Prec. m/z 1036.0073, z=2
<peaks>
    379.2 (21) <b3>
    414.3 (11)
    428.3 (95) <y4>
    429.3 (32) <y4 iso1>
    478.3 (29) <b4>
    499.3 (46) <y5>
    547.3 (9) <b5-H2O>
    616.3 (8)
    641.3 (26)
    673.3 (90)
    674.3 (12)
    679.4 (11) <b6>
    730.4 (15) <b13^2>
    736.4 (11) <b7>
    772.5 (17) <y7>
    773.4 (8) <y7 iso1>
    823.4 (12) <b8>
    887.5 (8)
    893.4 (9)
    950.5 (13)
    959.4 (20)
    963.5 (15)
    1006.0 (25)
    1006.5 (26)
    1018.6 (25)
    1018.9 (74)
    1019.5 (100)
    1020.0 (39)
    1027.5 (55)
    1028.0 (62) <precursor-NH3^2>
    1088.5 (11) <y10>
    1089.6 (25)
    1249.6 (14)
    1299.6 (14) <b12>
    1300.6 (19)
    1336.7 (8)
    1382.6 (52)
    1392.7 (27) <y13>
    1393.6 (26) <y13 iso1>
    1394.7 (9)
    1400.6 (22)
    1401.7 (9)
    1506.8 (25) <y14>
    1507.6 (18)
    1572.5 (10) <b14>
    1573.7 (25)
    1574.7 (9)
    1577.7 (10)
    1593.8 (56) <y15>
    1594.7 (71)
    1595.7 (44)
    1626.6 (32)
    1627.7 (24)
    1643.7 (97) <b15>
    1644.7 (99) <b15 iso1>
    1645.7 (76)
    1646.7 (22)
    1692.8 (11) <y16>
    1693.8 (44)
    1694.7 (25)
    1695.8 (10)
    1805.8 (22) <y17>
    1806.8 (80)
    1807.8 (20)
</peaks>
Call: HQIVSNGSC[+57.0215]TTNC[+57.0215]LAPLAK, confident
Mass error: +0.7 ppm | Share of listed intensity explained: 39% | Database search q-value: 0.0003 | Residues whose order the peaks leave open: H1-Q2, T10-N12, P16-K19

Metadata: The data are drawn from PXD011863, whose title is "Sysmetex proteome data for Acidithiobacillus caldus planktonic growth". This one is from Acidithiobacillus caldus. Sample conditions: material: planktonic cells. Digestion of the proteins employed trypsin. MS/MS acquired on LTQ Orbitrap Elite. MS2 resolution: low (0.5 m/z tolerance).